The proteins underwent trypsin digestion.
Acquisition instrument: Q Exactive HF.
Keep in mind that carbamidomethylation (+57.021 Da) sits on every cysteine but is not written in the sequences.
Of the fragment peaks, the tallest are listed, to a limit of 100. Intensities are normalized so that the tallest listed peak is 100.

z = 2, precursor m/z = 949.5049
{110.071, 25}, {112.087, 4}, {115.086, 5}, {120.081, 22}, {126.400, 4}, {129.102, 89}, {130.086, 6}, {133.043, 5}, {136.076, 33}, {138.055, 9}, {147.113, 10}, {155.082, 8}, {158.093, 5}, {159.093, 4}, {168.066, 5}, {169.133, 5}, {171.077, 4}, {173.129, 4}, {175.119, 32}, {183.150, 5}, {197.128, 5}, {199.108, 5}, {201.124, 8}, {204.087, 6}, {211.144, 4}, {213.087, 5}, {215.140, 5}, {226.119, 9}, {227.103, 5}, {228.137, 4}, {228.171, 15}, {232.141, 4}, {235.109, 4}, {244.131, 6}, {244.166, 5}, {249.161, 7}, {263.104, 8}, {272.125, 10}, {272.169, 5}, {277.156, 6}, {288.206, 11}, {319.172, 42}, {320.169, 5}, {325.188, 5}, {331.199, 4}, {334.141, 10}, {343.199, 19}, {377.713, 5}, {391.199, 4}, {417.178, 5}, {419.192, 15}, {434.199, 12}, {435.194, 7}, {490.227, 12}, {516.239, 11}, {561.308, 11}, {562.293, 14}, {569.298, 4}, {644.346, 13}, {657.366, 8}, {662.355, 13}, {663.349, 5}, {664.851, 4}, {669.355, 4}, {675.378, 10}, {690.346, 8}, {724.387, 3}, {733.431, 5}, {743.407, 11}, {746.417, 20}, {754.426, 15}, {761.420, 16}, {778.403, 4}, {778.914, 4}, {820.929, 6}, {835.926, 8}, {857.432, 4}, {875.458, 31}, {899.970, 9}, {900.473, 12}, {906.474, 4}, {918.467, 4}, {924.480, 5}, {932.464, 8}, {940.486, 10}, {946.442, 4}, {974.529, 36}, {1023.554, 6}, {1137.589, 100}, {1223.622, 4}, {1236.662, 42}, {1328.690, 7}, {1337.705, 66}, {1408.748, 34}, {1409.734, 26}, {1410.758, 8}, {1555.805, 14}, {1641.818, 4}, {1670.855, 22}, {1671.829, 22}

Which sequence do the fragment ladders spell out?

Since the precursor at m/z 949.5049 has charge 2+, its neutral mass is 1896.995 Da.

y ions in order from the C-terminus, measured from water plus a proton (19.018):
y1 175.119: +156.101 = R
y2 232.141: +57.022 = G
y3 319.172: +87.031 = S
y4 434.199: +115.027 = D
y5 562.293: +128.094 = K
y6 675.378: +113.085 = L/I
y7 746.417: +71.039 = A
y8 875.458: +129.041 = E
y9 974.529: +99.071 = V
y10 1137.589: +163.060 = Y
y11 1236.662: +99.073 = V
y12 1337.705: +101.043 = T
y13 1408.748: +71.043 = A
y14 1555.805: +147.057 = F
Mass difference, last y ion to MH+: 342.20 = possibly R + W

b ions, from the N-terminus, starting at a proton (1.007):
b2 228.171: +227.164 = possibly K + V
b3 343.199: +115.028 = D
b5 561.308: +218.109 = possibly A + F
b6 662.355: +101.047 = T
b7 761.420: +99.065 = V
b8 924.480: +163.060 = Y
b9 1023.554: +99.074 = V
b11 1223.622: +200.068 = possibly A + E

The steps fix [gap 227.164]DFATVYVEALKDSGR, where a mass stands for residues that they leave open. L = Leu or Ile.

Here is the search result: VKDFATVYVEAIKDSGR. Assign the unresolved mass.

227.164 = VK (calculated 227.163)
Total: 1896.995 Da calculated, 1896.995 Da from the precursor.

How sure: near certain, 99%
Explained peaks: 1137.589 y10; 1337.705 y12; 1236.662 y11; 319.172 y3; 974.529 y9; 1408.748 y13; 136.076 Y immonium; 175.119 y1; 875.458 y8; 1670.855 y15; 120.081 F immonium; 746.417 y7; 343.199 b3; 761.420 b7; 228.171 b2; 1555.805 y14; 562.293 y5; 662.355 b6; 644.346 b6-H2O; 434.199 y4; 900.473 y16++ M+1; 561.308 b5; 743.407 b7-H2O; 675.378 y6; 940.486 p-H2O++; 334.141 internal DFA; 899.970 y16++; 263.104 internal DF; 201.124 internal TV; 835.926 y15++; 657.366 y6-H2O; 1023.554 b9; 244.131 internal KD; 325.188 b3-H2O; 417.178 y4-NH3; 158.093 y1-NH3; 924.480 b8; 778.403 y14++; 211.144 b2-NH3; 906.474 b8-H2O; 1223.622 b11; 569.298 y10++; 173.129 internal TV-CO; 112.087 R-NH3 immonium; 235.109 internal DF-CO; 669.355 y12++; 391.199 internal KDF; 232.141 y2; 724.387 b13-NH3++